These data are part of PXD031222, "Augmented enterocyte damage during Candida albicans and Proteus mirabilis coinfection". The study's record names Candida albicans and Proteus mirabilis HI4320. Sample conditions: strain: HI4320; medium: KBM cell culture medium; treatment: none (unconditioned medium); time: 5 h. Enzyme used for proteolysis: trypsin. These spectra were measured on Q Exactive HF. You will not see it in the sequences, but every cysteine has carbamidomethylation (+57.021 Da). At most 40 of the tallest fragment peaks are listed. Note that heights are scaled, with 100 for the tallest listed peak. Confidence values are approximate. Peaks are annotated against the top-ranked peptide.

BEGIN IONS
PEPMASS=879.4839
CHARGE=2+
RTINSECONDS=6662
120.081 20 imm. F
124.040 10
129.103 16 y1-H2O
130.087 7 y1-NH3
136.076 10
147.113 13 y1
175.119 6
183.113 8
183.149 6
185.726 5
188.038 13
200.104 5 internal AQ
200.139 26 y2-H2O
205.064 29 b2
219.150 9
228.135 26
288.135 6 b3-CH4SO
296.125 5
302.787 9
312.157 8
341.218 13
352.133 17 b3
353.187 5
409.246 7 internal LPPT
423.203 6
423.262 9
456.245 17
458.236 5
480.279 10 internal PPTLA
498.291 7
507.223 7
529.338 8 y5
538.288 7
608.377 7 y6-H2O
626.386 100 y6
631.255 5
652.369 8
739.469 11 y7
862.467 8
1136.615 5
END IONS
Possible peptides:
1. GM(+15.99)FVAAQQGILPPTLAK	very likely
Mods: oxidation on M2
Chemical formula: C80H132N20O22S
Calculated mass: 1756.9546 Da
Precursor mass error: -0.8 ppm
Explained intensity: 56%
Protein match: Glutamate/gamma-aminobutyrate antiporter (gadC, B4EWN6)
Location: 315-331
Species: Proteus mirabilis
Precursor neutral mass: 1756.953 Da